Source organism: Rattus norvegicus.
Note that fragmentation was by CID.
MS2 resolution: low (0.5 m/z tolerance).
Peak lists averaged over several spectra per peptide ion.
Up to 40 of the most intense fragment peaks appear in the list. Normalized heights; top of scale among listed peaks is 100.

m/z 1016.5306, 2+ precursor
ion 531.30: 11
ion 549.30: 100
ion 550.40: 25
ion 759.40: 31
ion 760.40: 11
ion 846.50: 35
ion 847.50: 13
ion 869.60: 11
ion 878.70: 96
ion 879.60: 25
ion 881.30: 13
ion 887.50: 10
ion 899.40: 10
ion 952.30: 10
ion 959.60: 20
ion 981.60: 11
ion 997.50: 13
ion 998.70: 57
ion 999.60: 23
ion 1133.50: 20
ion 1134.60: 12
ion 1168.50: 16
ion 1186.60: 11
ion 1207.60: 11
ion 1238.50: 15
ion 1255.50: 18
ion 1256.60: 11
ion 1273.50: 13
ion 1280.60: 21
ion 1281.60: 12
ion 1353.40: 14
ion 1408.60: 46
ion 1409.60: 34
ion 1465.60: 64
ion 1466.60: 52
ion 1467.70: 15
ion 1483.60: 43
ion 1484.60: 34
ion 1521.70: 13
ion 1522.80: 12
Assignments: y5 at 549.30, y7 at 759.40, y8 at 846.50, y9 at 959.60, y11 at 1133.50, y12 at 1280.60, y14 at 1408.60, y15 at 1521.70, y17++ at 878.70, y18++ at 952.30, b8 at 899.40, b11 at 1186.60, b12 at 1273.50, b14 at 1483.60, y5-H2O at 531.30, y17-H2O++ at 869.60, b8-H2O at 881.30, b11-H2O at 1168.50, b12-H2O at 1255.50, b14-H2O at 1465.60, y5 iso1 at 550.40, y7 iso1 at 760.40, y8 iso1 at 847.50, y11 iso1 at 1134.60, b12-H2O iso1 at 1256.60, y12 iso1 at 1281.60, y14 iso1 at 1409.60, b14-H2O iso1 at 1466.60, b14 iso1 at 1484.60, y15 iso1 at 1522.80
Top hit: EFPHLGAFSSLSPIPGFTK 0.99
Share of listed intensity explained: 81%
Protein's organism: Rattus norvegicus